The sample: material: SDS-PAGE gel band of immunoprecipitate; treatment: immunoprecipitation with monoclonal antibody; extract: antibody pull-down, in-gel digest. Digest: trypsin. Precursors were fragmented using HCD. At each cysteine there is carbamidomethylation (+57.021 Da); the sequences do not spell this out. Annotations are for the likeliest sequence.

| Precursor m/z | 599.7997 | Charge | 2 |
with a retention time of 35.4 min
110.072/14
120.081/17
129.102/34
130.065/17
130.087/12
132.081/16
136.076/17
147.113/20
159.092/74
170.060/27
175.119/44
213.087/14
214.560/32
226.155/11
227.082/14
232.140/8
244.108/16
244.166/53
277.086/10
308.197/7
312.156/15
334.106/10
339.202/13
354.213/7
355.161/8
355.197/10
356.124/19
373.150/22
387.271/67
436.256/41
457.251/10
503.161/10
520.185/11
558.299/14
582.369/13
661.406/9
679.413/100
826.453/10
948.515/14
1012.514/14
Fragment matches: 147.113 (y(1)) | 244.166 (y(2)) | 679.413 (y(6)) | 826.453 (y(7)) | 1012.514 (y(9)) | 244.108 (b(2)) | 373.150 (b(3)) | 520.185 (b(4)) | 129.102 (y(1)-18) | 130.087 (y(1)-17) | 226.155 (y(2)-18) | 354.213 (y(3)-18) | 355.197 (y(3)-17) | 948.515 (y(9)-64) | 277.086 (int EM[Oxidation]) | 308.197 (int PPL) | 334.106 (int GEM[Oxidation]) | 339.202 (int PLQ) | 436.256 (int PPLQ) | 159.092 (Imm-W)
Ranked matches: {"WGEM[Oxidation]PPLQPK": "99%"}
Mods: oxidation on M4
Calculated monoisotopic mass: 1197.5852 Da
Precursor error: -0.3 ppm
Explained intensity: 56%